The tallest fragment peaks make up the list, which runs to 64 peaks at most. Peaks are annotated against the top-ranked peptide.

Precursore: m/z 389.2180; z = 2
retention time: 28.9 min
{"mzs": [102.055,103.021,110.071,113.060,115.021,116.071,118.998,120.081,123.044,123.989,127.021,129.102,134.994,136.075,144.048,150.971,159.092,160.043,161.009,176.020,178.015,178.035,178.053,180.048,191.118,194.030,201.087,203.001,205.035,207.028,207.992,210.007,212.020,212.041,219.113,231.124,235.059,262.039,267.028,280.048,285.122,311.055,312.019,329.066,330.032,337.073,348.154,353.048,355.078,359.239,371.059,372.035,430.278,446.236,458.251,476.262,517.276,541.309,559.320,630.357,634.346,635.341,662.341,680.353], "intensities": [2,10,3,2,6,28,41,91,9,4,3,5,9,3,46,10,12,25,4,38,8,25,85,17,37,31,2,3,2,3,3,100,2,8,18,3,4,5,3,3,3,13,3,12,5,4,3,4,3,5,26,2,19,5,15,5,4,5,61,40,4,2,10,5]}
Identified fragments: 359.239 y3; 430.278 y4; 559.320 y5; 630.357 y6; 219.113 b2; 348.154 b3; 541.309 y5-H2O; 191.118 a2; 102.055 imm. E; 120.081 imm. F
Rank 1: FAEAARL - fairly high
PTMs: none
Molecular formula: C35H56N10O10
Calculated mass: 776.4181 Da
Error: +4.3 ppm
Intensity explained: 29%
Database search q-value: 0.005
Protein match: Cathepsin D (CTSD, P07339)
Position in protein: 406-412
Protein's organism: Homo sapiens
Stretches of unproven order: A5-L7

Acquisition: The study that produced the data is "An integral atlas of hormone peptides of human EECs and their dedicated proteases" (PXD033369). Sample species: Homo sapiens. The sample: genotype: PCSK1 and PCSK2 double knockout. The proteins underwent trypsin digestion. Which instrument? Orbitrap Exploris 480.